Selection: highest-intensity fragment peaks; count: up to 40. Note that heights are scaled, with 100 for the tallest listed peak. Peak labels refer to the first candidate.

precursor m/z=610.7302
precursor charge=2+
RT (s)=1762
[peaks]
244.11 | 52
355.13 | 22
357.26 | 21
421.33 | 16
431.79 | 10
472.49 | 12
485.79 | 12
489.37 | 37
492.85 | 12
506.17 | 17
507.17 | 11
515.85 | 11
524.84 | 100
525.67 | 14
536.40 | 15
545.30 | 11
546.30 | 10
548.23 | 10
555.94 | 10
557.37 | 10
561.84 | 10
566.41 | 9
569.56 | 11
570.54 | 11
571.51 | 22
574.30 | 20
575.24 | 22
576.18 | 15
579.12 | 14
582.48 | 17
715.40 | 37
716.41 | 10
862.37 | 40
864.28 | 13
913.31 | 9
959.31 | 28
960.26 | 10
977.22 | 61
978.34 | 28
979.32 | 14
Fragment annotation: {"y3 +LPK": 357.26, "y4 +D": 472.49, "y5 +Y(ph)": 715.40, "y6 +M(ox)": 862.37, "y6^2": 431.79, "y7^2 +D": 489.37, "y8^2 +A": 524.84, "y9^2 +D": 582.48, "b5": 506.17, "b7 +Y(ph)D": 864.28, "b3 or y2": 244.11, "b8-18 or y7-18": 959.31, "y7 or b8": 977.22, "y5 iso1": 716.41}
Proposed sequence: GDADM(ox)Y(ph)DLPK (0.99)
Modified residues: oxidation on M5 and phosphorylation on Y6 | Calculated monoisotopic mass: 1219.4468 Da | Precursor mass error: -0.8 ppm | Cleavages seen: 7 of 9 | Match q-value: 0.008 | Protein match: Emerin (EMD, P50402) | Location: 69-78 | Protein's organism: Homo sapiens | Measured neutral mass: 1219.446 Da | Order not shown by the fragments: L8-K10

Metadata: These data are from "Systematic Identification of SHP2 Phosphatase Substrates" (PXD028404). Sample species: Homo sapiens. Conditions of this sample: strain: HEK293 SHP2 knockout; material: cells; genotype: SHP2 C459S/D425A substrate-trapping mutant. The enzyme used for digestion was trypsin. Peptides were fragmented with CID and the spectra were recorded on LTQ Orbitrap Velos. Fragment masses are of low resolution, good to about 0.5 m/z.